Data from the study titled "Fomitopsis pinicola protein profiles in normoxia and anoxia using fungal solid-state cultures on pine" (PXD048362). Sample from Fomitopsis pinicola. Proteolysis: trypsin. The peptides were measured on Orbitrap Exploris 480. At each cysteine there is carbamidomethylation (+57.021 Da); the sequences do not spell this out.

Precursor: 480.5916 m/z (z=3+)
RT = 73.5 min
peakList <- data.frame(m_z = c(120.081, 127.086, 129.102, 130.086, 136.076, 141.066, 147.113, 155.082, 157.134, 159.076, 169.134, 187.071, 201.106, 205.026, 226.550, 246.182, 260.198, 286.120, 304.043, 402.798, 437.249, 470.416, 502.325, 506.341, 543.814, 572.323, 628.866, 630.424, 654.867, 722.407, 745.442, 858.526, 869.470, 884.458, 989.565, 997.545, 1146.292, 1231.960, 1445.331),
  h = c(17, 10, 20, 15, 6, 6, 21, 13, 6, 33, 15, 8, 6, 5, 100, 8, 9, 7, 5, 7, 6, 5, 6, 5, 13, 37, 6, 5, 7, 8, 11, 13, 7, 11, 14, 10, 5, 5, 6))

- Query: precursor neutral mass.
  The calculation (m/z − 1.00728) × 3 returns 1438.753 Da.

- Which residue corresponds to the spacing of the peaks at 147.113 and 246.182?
  Measured gap 99.069 versus residue mass 99.068: a match to valine (V).

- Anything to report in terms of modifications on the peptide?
  Modifications to report: none.

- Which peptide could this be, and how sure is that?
  MPVDKFTDLFVK (0.99)

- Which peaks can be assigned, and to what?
  y1 at 147.11; y1-H2O at 129.10; F immonium at 120.08; y1-NH3 at 130.09; y6 at 722.41; y2 at 246.18; y7 at 869.47; y11++ at 654.87; a2 at 201.11; y4 at 506.34

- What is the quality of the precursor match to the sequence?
  The calculated value is m/z 480.5916, and the resulting error is 0.0 ppm.

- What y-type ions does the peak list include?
  y1, y2, y4, y6, y7 and y11.